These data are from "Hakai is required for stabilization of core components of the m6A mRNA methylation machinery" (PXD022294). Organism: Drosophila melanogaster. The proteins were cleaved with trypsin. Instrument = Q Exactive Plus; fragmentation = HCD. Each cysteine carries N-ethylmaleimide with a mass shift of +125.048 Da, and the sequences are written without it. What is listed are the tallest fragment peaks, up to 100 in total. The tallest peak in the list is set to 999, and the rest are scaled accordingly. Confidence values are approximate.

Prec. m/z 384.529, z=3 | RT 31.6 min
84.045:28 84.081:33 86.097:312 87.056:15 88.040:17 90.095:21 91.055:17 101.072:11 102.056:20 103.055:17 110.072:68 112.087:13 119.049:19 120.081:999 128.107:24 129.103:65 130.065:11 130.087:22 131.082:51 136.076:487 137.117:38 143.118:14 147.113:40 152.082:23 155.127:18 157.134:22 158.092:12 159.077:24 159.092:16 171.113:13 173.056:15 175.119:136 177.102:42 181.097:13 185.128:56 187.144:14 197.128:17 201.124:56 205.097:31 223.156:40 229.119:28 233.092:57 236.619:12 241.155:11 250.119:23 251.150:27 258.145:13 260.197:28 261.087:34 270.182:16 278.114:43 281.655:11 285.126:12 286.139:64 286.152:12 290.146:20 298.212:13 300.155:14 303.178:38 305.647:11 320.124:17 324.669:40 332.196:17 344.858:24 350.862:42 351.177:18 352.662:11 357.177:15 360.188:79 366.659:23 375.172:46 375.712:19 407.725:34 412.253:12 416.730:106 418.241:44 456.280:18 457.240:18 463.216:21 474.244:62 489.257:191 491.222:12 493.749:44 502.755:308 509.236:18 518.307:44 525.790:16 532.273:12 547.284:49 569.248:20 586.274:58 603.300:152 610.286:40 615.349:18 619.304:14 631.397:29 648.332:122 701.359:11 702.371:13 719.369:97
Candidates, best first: {"FGDLATEKDR": "firm, 99%"}
Modified residues: none
Explained intensity: 56%
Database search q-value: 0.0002
From protein: Chaperone Ric-8 (ric8a, Q9W358)
Location: 268-277
Organism: Drosophila melanogaster
Fragment matches:
- E-H2O immonium, 84.045
- K-NH3 immonium, 84.081
- L/I immonium, 86.097
- D immonium, 88.040
- E immonium, 102.056
- R-NH3 immonium, 112.087
- F immonium, 120.081
- int. LA-CO, 157.134
- y1-NH3, 158.092
- int. GD, 173.056
- y1, 175.119
- a2, 177.102
- int. LA, 185.128
- int. DL-CO, 201.124
- b2, 205.097
- int. DL, 229.119
- int. EK, 258.145
- int. GDL, 286.139
- y2, 290.146
- int. DLA, 300.155
- b3, 320.124
- y5(2+), 324.669
- int. GDLA, 357.177
- y6(2+), 360.188
- y7-H2O(2+), 407.725
- y7(2+), 416.730
- y3, 418.241
- y8(2+), 474.244
- y9-H2O(2+), 493.749
- y9(2+), 502.755
- y4, 547.284
- y5, 648.332
- y6-H2O, 701.359
- y6, 719.369